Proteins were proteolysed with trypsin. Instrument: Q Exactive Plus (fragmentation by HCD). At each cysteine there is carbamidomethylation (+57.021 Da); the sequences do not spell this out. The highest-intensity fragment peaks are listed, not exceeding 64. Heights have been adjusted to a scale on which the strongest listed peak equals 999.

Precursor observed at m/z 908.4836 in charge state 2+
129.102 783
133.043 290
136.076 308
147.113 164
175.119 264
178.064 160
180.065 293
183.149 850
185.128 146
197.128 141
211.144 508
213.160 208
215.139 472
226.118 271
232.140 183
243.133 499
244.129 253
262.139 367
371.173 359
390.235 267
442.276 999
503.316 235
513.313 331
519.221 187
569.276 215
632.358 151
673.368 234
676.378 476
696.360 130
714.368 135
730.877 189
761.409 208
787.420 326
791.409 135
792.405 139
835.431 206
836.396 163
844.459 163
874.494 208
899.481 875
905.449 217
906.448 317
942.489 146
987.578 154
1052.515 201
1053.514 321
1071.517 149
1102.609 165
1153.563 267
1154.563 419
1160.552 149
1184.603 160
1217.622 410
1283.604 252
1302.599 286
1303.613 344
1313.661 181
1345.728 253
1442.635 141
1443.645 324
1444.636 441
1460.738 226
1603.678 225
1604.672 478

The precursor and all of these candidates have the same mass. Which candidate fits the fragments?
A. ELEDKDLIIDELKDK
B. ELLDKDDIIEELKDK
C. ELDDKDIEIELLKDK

B
How many b and y ions match? 10 for A, 21 for B and 10 for C.

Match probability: 99%
Interpreted peaks: y1-18 at 129.10, y1 at 147.11, a2 at 215.14, b2 at 243.13, y2-18 at 244.13, y2 at 262.14, y3 at 390.24, y4 at 503.32, y5 at 632.36, y11^2 at 673.37, b6-18 at 696.36, b6 at 714.37, y12^2 at 730.88, y6 at 761.41, y13^2 at 787.42, b14^2 at 835.43, y7 at 874.49, precursor-18^2 at 899.48, b8 at 942.49, y8 at 987.58, y9 at 1102.61, b10 at 1184.60, y10 at 1217.62, b11 at 1313.66, y11 at 1345.73, y12 at 1460.74